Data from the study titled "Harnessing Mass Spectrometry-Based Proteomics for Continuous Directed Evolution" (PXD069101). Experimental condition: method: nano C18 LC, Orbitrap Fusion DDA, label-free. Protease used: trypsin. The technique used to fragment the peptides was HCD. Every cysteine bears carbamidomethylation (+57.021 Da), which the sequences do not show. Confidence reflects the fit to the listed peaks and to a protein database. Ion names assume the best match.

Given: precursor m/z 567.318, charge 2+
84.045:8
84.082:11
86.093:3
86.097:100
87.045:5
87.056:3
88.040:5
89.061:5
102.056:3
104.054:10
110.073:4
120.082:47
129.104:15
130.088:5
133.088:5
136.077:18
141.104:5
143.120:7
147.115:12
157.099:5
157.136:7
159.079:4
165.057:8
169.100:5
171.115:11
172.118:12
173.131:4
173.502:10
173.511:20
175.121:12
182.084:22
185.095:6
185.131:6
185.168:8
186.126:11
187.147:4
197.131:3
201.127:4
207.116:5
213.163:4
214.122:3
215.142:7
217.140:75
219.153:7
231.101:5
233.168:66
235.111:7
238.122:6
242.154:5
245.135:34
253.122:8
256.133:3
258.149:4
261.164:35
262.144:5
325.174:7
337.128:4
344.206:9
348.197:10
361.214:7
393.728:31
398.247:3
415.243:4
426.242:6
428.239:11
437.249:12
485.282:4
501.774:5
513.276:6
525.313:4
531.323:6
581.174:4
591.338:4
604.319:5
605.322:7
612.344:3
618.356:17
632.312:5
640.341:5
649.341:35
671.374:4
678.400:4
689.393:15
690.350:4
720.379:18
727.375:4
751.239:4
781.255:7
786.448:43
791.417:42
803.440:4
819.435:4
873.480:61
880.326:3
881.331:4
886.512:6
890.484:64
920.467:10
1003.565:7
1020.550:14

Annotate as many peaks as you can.
mz,ion
147.115,y1+ +K
262.144,y2+ +D
361.214,y3+ +V
531.323,y5+ +GI
618.356,y6+ +S
689.393,y7+ +A
786.448,y8+ +P
393.728,y8++
873.480,y9+ +S
437.249,y9++
1020.550,y10+ +F
261.164,b2+ +IF
348.197,b3+ +S
129.104,y1-H2O+
130.088,y1-NH3+
428.239,y9-H2O++
501.774,y10-H2O++
233.168,a2+
238.122,int SPA-H2O
256.133,int SPA
258.149,int SGI
426.242,int PASGI
525.313,int PASGIV
84.082,Imm-K-NH3
86.097,Imm-L/I
88.040,Imm-D
120.082,Imm-F

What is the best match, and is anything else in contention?
1) IFSPASGIVDK, probability 99%

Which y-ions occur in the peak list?
y1, y2, y3, y5, y6, y7, y8, y9 and y10.

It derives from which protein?
26S proteasome subunit RPT4 (RPT4, P53549), residues 244 to 254.

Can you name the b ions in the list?
b2 and b3.